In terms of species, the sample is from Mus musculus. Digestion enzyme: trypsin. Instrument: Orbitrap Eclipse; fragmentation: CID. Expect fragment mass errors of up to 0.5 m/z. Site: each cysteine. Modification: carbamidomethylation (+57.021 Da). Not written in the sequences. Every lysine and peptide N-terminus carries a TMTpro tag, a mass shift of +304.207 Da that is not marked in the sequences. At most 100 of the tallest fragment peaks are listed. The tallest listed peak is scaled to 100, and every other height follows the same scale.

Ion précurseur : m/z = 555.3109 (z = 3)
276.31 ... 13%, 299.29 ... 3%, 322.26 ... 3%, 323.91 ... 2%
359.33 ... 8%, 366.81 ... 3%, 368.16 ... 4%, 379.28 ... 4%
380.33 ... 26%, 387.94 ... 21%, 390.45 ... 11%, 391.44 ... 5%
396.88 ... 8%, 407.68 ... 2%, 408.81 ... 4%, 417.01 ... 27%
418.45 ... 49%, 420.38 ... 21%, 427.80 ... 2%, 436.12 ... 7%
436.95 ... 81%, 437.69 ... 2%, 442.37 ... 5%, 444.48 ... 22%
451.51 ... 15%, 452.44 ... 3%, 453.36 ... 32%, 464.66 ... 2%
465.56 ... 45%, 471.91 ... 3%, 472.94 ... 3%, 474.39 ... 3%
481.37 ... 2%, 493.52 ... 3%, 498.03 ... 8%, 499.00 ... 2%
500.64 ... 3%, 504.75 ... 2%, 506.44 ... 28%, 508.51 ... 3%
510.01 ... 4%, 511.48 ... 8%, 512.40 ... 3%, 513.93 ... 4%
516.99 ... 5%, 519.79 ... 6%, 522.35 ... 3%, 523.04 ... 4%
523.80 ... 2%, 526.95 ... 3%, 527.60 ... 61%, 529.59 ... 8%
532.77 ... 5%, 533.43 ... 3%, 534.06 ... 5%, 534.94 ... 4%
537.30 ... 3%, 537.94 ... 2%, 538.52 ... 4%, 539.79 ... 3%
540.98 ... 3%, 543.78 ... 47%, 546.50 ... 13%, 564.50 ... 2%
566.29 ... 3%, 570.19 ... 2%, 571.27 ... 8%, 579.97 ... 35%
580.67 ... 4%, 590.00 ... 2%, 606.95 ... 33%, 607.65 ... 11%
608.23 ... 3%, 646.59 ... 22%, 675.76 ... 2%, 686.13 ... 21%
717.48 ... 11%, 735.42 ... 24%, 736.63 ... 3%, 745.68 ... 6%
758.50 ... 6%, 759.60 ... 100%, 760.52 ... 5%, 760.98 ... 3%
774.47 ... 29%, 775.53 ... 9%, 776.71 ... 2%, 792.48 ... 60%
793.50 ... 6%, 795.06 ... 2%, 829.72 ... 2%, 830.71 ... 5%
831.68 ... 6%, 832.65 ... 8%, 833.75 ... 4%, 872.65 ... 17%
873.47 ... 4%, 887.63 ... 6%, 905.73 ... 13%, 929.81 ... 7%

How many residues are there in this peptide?
12 residues in total.

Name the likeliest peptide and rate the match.
IDLLLGQTDDTR
Confidence: 99%

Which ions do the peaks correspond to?
mz,ion
276.31,y2
359.33,y6-18^2
387.94,y7-18^2
390.45,a1
418.45,b1
436.95,b5^2
444.48,y8-18^2
453.36,y8^2
465.56,b6^2
506.44,y4
529.59,b7^2
533.43,b2
579.97,b8^2
646.59,b3
686.13,b10-18^2
717.48,y6-18
735.42,y6
759.60,b4
760.52,b4 isotope
774.47,y7-18
775.53,y7-18 isotope
792.48,y7
793.50,y7 isotope
872.65,b5
873.47,b5 isotope
929.81,b6

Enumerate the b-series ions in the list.
b1, b2, b3, b4, b5, b6, b7 and b8.

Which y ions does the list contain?
y2, y4, y6, y7 and y8.